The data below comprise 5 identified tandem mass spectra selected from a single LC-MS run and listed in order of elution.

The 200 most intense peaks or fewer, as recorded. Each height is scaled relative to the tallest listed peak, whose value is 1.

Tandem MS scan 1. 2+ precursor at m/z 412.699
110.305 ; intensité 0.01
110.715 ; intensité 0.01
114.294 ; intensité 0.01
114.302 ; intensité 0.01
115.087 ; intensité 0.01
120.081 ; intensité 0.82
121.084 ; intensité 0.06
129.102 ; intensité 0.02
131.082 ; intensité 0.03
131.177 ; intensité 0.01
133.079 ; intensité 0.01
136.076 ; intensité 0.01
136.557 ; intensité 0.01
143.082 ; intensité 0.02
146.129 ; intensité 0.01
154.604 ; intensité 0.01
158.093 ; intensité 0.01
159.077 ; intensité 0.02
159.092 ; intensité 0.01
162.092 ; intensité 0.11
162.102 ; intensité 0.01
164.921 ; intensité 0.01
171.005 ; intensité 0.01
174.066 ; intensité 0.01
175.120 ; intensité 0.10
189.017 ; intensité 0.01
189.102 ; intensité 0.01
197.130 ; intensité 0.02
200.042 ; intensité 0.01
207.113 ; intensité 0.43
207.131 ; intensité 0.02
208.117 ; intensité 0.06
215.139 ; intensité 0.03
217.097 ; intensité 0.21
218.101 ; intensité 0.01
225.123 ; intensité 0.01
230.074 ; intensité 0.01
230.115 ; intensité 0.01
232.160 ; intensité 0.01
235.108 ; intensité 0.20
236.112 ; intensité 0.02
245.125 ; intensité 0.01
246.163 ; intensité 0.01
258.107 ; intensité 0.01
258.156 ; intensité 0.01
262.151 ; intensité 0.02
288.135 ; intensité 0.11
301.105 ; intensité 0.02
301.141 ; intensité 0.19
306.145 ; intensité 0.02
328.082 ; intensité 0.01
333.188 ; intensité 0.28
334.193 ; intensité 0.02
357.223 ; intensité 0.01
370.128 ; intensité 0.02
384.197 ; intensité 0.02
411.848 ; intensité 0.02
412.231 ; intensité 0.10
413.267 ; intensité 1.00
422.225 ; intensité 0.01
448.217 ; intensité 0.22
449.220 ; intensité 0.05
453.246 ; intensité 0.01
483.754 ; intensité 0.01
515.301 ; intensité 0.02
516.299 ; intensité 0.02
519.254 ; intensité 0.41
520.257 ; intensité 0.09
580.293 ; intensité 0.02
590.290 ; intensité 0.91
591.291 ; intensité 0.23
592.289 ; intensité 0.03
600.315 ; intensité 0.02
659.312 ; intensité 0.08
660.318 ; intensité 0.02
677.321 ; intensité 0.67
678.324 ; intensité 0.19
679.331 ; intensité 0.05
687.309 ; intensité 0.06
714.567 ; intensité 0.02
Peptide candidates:
1. FSAADASR | 0.99
PTMs: none
Cleavages seen: 7 of 7
Taxon: Homo sapiens
Measured neutral mass: 823.383 Da
Order taken from the database: none
Peak assignments: 175.120 [y1 +R], 262.151 [y2 +S], 333.188 [y3 +A], 448.217 [y4 +D], 519.254 [y5 +A], 590.290 [y6 +A], 677.321 [y7 +S], 235.108 [b2 +FS], 306.145 [b3 +A], 158.093 [y1-NH3], 245.125 [y2-NH3], 659.312 [y7-H2O], 217.097 [b2-H2O], 288.135 [b3-H2O], 207.113 [a2], 115.087 [int(AA-CO)], 131.082 [int(SA-CO)], 143.082 [int(AA)], 159.077 [int(SA)], 230.115 [int(SAA)], 258.107 [int(AAD)], 120.081 [imm. F], 121.084 [imm. F M+1], 208.117 [a2 M+1], 218.101 [b2-H2O M+1], 236.112 [b2 M+1], 334.193 [y3 M+1], 449.220 [y4 M+1], 520.257 [y5 M+1], 591.291 [y6 M+1], 592.289 [y6 M+2], 660.318 [y7-H2O M+1], 678.324 [y7 M+1], 679.331 [y7 M+2]

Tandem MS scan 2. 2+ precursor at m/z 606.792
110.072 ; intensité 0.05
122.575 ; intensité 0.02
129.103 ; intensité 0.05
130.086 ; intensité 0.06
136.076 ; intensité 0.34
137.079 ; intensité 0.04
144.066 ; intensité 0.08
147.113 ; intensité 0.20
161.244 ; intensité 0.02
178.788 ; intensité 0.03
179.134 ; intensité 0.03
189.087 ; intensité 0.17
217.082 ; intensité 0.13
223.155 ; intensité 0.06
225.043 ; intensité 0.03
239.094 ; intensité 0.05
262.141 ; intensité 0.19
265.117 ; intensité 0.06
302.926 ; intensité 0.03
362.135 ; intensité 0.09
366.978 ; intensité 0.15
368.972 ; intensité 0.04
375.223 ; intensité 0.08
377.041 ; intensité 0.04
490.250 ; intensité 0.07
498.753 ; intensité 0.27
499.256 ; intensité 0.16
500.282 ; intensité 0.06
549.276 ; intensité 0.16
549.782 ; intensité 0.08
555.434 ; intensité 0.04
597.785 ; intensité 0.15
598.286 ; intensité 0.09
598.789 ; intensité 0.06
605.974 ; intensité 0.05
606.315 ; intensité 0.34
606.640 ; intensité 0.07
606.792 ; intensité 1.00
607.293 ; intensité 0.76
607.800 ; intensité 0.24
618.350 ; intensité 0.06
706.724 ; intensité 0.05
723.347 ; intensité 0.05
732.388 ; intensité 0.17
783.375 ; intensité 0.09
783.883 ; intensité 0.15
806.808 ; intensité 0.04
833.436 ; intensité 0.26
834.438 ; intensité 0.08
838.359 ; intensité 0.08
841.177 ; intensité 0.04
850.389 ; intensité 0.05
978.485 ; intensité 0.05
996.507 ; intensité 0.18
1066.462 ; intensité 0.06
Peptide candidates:
1. DTYTNKDLDK | 0.99
PTMs: none
Cleavages seen: 9 of 9
Taxon: Homo sapiens
Measured neutral mass: 1211.569 Da
Order taken from the database: none
Peak assignments: 147.113 [y1 +K], 262.141 [y2 +D], 375.223 [y3 +L], 490.250 [y4 +D], 618.350 [y5 +K], 732.388 [y6 +N], 833.436 [y7 +T], 996.507 [y8 +Y], 498.753 [y8++], 549.276 [y9++ +T], 217.082 [b2 +DT], 838.359 [b7], 1066.462 [b9 +LD], 129.103 [y1-H2O], 130.086 [y1-NH3], 978.485 [y8-H2O], 362.135 [b3-H2O], 189.087 [a2], 597.785 [parent-H2O++], 606.792 [parent++], 265.117 [int(TY)], 136.076 [imm. Y], 137.079 [imm. Y M+1], 499.256 [y8++ M+1], 549.782 [y9++ M+1], 598.286 [parent-H2O++ M+1], 598.789 [parent-H2O++ M+2], 607.293 [parent++ M+1], 607.800 [parent++ M+2], 834.438 [y7 M+1]

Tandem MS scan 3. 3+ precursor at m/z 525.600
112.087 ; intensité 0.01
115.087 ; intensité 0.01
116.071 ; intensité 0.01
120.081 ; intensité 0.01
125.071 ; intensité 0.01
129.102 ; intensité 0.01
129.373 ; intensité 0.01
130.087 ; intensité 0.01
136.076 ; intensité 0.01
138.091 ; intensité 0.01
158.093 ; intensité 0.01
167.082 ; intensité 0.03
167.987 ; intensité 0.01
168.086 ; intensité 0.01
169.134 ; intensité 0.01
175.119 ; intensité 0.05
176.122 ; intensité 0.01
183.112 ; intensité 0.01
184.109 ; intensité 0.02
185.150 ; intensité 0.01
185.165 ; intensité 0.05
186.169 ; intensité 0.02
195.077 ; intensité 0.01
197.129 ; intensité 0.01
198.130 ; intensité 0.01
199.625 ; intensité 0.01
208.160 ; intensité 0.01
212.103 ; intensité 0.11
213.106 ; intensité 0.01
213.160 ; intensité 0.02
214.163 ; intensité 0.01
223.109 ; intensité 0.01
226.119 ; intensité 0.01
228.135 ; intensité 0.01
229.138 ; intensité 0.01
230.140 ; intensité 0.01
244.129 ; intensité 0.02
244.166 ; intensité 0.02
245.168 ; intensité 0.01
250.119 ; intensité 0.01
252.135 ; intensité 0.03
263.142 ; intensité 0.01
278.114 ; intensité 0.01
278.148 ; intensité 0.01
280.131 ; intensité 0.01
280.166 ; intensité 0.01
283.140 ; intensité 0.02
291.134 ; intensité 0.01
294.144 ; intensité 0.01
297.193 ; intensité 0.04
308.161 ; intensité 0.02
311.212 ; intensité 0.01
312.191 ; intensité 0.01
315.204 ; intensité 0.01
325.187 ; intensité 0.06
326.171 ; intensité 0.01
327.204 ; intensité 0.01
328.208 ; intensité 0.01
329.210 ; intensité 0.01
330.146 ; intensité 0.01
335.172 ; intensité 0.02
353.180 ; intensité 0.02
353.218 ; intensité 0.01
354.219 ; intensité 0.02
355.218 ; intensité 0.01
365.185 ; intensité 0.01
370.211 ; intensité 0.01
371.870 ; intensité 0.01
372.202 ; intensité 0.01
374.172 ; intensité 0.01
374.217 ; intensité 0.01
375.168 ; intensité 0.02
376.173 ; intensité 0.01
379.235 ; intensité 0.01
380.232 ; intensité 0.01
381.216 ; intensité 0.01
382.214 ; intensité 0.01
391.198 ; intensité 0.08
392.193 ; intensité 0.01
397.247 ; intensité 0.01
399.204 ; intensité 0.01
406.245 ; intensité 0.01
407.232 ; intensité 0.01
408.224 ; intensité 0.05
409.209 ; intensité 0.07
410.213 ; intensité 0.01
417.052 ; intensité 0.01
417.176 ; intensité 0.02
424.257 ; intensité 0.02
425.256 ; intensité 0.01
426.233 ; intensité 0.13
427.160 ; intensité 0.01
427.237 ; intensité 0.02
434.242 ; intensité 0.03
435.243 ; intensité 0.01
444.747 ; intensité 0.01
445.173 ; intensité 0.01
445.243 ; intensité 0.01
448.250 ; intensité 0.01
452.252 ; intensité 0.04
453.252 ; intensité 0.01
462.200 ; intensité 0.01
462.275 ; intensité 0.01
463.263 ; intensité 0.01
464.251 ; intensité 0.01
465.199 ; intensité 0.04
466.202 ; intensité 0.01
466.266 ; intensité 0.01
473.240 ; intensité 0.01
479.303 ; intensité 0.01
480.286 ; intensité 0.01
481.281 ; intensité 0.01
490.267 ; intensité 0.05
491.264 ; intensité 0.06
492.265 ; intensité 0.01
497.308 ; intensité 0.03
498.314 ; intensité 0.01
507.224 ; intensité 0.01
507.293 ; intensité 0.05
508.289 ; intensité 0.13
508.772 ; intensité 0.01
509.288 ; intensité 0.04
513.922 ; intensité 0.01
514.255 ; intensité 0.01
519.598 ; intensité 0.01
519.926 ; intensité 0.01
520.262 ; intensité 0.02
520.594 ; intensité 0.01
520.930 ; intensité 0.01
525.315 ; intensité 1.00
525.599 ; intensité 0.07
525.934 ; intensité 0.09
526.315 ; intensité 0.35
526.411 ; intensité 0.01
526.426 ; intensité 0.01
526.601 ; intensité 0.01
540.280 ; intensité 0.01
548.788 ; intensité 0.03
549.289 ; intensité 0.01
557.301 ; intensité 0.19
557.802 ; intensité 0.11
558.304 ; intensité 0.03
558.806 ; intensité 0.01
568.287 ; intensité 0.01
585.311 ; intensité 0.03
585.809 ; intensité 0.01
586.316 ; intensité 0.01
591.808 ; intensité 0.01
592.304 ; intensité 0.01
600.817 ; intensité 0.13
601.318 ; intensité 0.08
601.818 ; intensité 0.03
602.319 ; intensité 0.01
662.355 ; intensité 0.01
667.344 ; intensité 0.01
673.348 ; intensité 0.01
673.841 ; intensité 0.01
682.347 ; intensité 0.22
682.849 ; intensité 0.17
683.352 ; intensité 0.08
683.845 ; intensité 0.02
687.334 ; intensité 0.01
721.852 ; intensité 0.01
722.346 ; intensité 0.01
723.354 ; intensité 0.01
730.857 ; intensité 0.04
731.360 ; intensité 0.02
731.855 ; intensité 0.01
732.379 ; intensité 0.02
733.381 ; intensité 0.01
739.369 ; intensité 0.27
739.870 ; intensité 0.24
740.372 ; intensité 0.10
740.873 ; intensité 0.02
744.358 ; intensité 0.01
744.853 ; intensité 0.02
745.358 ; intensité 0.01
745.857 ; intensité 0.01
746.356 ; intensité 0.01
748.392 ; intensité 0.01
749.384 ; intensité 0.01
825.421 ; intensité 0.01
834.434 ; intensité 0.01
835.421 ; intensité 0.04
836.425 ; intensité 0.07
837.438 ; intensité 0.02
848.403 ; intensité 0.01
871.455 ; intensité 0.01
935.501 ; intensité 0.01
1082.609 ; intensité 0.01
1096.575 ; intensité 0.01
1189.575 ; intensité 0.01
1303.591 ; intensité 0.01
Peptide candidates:
1. PNYSPQRFPNAQR | 0.99
PTMs: none
Cleavages seen: 10 of 12
Taxon: Homo sapiens
Measured neutral mass: 1573.778 Da
Order taken from the database: P9-N10, A11-Q12
Peak assignments: 175.119 [y1 +R], 374.217 [y3 +AQ], 585.311 [y5 +PN], 732.379 [y6 +F], 444.747 [y7++ +R], 508.772 [y8++ +Q], 557.301 [y9++ +P], 600.817 [y10++ +S], 682.347 [y11++ +Y], 739.369 [y12++ +N], 212.103 [b2 +PN], 375.168 [b3 +Y], 462.200 [b4 +S], 158.093 [y1-NH3], 568.287 [y5-NH3], 871.455 [y7-NH3], 1096.575 [y9-NH3], 548.788 [y9-NH3++], 591.808 [y10-H2O++], 592.304 [y10-NH3++], 673.348 [y11-H2O++], 673.841 [y11-NH3++], 730.857 [y12-NH3++], 195.077 [b2-NH3], 445.173 [b4-NH3], 184.109 [a2], 519.598 [parent-H2O+++], 519.926 [parent-NH3+++], 525.599 [parent+++], 226.119 [int(PQ)], 250.119 [int(NY-CO)], 278.114 [int(NY)], 283.140 [int(PNA)], 112.087 [imm. R-NH3], 120.081 [imm. F], 136.076 [imm. Y], 176.122 [y1 M+1], 213.106 [b2 M+1], 376.173 [b3 M+1], 520.262 [parent-NH3+++ M+1], 520.594 [parent-NH3+++ M+2], 520.930 [parent-NH3+++ M+3], 525.934 [parent+++ M+1], 549.289 [y9-NH3++ M+1], 557.802 [y9++ M+1], 558.304 [y9++ M+2], 558.806 [y9++ M+3], 586.316 [y5 M+1], 601.318 [y10++ M+1], 601.818 [y10++ M+2], 602.319 [y10++ M+3], 682.849 [y11++ M+1], 683.352 [y11++ M+2], 731.360 [y12-NH3++ M+1], 731.855 [y12-NH3++ M+2], 733.381 [y6 M+1], 739.870 [y12++ M+1], 740.372 [y12++ M+2], 740.873 [y12++ M+3]

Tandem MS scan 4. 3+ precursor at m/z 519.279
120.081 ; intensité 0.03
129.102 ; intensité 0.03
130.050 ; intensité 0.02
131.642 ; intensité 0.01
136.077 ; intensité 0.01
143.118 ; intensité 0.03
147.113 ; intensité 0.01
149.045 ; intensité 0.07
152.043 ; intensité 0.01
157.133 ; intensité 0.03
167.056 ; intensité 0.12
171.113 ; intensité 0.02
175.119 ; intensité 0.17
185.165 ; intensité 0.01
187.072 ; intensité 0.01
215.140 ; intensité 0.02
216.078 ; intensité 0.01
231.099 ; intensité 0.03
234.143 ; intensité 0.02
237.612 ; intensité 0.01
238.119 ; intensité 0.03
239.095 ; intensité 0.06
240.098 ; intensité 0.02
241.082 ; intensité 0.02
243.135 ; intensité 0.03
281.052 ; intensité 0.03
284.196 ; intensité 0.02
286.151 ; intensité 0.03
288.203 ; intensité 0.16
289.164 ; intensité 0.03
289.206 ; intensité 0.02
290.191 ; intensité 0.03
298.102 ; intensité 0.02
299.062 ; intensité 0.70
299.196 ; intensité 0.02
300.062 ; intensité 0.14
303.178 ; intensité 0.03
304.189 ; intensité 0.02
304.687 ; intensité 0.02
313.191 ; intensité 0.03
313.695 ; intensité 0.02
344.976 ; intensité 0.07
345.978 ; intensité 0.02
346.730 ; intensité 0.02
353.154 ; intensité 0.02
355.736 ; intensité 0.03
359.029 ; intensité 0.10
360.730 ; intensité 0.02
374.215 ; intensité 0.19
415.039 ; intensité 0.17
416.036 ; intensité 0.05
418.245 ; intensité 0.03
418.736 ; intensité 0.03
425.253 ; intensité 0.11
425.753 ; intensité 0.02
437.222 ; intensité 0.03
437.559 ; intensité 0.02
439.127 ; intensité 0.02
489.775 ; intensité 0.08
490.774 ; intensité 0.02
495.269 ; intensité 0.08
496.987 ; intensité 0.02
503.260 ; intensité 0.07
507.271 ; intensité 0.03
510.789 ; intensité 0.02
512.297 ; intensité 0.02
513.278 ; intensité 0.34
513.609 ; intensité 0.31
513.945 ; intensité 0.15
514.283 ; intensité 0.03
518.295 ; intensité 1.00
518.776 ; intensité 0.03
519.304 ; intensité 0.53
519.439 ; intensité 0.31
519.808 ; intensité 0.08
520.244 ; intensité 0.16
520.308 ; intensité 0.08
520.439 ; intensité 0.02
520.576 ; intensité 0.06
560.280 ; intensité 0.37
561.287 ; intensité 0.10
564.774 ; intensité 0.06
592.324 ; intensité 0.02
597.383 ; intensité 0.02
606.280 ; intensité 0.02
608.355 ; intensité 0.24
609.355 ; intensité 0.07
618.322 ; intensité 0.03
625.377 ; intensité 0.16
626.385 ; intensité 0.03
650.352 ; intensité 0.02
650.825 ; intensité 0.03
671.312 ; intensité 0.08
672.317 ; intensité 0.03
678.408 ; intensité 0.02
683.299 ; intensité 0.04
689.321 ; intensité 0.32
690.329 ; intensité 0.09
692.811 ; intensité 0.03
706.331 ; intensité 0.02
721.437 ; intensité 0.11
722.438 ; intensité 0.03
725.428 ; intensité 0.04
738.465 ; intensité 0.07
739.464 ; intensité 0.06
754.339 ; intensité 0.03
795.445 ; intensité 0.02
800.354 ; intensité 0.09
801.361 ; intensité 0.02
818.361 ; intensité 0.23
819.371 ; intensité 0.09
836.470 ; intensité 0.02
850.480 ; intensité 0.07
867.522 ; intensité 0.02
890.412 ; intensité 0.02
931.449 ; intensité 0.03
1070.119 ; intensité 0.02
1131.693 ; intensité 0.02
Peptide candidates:
1. [Acetyl]-LEKVLLEEGEAQR | 0.90
PTMs: acetylation on the N-terminus
Cleavages seen: 8 of 12
Taxon: Homo sapiens
Measured neutral mass: 1554.815 Da
Order taken from the database: L1-L5
Peak assignments: 175.119 [y1 +R], 303.178 [y2 +Q], 374.215 [y3 +A], 503.260 [y4 +E], 560.280 [y5 +G], 689.321 [y6 +E], 818.361 [y7 +E], 931.449 [y8 +L], 867.522 [b7], 286.151 [y2-NH3], 671.312 [y6-H2O], 800.354 [y7-H2O], 489.775 [b8-H2O++], 513.278 [parent-H2O+++], 187.072 [int(EG)], 215.140 [int(LE-CO)], 243.135 [int(LE)], 513.609 [parent-H2O+++ M+1], 513.945 [parent-H2O+++ M+2], 514.283 [parent-H2O+++ M+3], 561.287 [y5 M+1], 672.317 [y6-H2O M+1], 690.329 [y6 M+1], 801.361 [y7-H2O M+1], 819.371 [y7 M+1]

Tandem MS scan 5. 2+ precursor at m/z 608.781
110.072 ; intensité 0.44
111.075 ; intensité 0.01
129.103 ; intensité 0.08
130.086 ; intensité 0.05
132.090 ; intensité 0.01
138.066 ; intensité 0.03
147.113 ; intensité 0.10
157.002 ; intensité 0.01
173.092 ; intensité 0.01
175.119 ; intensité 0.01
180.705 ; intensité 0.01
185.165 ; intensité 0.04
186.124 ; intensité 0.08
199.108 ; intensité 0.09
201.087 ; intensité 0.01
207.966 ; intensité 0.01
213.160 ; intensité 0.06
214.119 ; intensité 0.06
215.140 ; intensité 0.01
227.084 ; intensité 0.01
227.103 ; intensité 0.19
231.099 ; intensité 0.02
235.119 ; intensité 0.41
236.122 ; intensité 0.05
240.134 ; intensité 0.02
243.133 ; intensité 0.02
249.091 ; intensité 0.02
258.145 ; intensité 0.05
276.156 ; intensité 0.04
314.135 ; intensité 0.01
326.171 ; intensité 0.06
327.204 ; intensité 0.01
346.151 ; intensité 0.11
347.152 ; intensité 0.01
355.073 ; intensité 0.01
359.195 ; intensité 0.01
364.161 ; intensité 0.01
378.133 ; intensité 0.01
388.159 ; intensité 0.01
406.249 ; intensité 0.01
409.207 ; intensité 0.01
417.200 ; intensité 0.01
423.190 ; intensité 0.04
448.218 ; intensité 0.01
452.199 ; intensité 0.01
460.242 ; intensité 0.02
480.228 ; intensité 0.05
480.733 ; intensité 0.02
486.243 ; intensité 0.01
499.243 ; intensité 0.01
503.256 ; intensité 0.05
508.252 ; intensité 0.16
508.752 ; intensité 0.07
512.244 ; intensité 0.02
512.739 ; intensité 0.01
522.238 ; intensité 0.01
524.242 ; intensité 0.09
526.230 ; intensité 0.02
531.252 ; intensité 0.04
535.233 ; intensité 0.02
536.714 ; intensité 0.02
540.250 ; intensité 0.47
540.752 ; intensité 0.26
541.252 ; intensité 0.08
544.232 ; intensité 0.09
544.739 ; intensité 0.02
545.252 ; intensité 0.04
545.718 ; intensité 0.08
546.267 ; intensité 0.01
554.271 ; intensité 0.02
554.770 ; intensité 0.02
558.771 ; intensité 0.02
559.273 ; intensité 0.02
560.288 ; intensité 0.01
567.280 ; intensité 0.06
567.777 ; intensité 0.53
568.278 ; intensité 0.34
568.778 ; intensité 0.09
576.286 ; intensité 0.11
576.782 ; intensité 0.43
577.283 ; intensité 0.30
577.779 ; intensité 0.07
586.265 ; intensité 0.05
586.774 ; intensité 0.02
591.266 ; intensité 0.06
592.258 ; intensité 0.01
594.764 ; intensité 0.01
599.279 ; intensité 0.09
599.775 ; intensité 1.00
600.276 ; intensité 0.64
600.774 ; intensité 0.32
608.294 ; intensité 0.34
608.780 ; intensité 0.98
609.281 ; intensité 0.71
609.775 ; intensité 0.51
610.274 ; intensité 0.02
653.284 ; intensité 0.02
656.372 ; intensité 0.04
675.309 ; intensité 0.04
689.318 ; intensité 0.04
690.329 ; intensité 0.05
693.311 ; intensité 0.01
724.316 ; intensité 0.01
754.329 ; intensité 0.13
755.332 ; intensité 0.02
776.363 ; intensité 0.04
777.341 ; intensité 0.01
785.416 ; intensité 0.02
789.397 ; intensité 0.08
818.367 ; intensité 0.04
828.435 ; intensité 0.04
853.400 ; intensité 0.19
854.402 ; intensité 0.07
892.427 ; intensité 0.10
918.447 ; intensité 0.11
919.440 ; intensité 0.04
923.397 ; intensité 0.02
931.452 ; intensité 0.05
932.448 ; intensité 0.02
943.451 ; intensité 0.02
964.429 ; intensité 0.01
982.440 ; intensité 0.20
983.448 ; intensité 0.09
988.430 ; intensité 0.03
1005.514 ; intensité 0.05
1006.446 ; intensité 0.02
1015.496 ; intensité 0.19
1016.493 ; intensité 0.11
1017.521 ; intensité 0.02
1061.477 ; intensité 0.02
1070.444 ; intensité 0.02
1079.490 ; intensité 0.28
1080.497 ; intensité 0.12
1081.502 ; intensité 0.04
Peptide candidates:
1. HPEVTETM[Oxidation]EK | 0.99
PTMs: oxidation on M8
Cleavages seen: 9 of 9
Taxon: Homo sapiens
Measured neutral mass: 1215.547 Da
Order taken from the database: none
Peak assignments: 147.113 [y1 +K], 276.156 [y2 +E], 423.190 [y3 +M[Oxidation]], 524.242 [y4 +T], 653.284 [y5 +E], 754.329 [y6 +T], 853.400 [y7 +V], 982.440 [y8 +E], 1079.490 [y9 +P], 540.250 [y9++], 235.119 [b2 +HP], 364.161 [b3 +E], 693.311 [b6 +VTE], 1070.444 [b9 +TM[Oxidation]E], 129.103 [y1-H2O], 130.086 [y1-NH3], 258.145 [y2-H2O], 359.195 [y3-CH4SO], 460.242 [y4-CH4SO], 690.329 [y6-CH4SO], 789.397 [y7-CH4SO], 918.447 [y8-CH4SO], 964.429 [y8-H2O], 1015.496 [y9-CH4SO], 1061.477 [y9-H2O], 508.252 [y9-CH4SO++], 531.252 [y9-H2O++], 346.151 [b3-H2O], 546.267 [b5-H2O], 675.309 [b6-H2O], 776.363 [b7-H2O], 923.397 [b8-H2O], 1006.446 [b9-CH4SO], 576.782 [parent-CH4SO++], 599.775 [parent-H2O++], 608.780 [parent++], 199.108 [int(PE-CO)], 227.103 [int(PE)], 231.099 [int(TE)], 249.091 [int(TM[Oxidation])], 326.171 [int(PEV)], 378.133 [int(ETM[Oxidation])], 110.072 [imm. H], 111.075 [imm. H M+1], 236.122 [b2 M+1], 347.152 [b3-H2O M+1], 508.752 [y9-CH4SO++ M+1], 540.752 [y9++ M+1], 541.252 [y9++ M+2], 577.283 [parent-CH4SO++ M+1], 577.779 [parent-CH4SO++ M+2], 600.276 [parent-H2O++ M+1], 600.774 [parent-H2O++ M+2], 609.281 [parent++ M+1], 755.332 [y6 M+1], 854.402 [y7 M+1], 983.448 [y8 M+1], 1016.493 [y9-CH4SO M+1], 1080.497 [y9 M+1], 1081.502 [y9 M+2]

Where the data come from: Sample from Homo sapiens. MS2 fragmentation method: HCD.